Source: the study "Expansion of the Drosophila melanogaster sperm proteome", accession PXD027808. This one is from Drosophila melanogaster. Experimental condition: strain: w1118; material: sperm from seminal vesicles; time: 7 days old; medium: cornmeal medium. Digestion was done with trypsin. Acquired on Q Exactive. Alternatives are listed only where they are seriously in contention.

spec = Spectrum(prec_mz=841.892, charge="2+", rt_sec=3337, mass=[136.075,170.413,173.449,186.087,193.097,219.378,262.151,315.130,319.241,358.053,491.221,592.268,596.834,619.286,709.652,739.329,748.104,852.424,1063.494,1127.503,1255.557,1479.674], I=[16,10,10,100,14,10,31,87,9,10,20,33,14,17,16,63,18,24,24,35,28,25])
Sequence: NAEIQQM(+15.99)IFTNDSR
ID confidence: 0.99
Modified residues: oxidation on M7
Chemical formula: C69H111N21O26S
Share of listed intensity explained: 61%
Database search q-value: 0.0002
Protein match: AT22944p (tous, Q8IHA3)
Residues: 121-134
Taxon: Drosophila melanogaster
Stretches of unproven order: N1-A2, I4-M7, N11-D12, S13-R14
Fragment ions: 186.087 b2+ | 262.151 y2+ | 315.130 b3+ | 491.221 y4+ | 592.268 y5+ | 619.286 y10-H2O++ | 739.329 y6+ | 852.424 y7+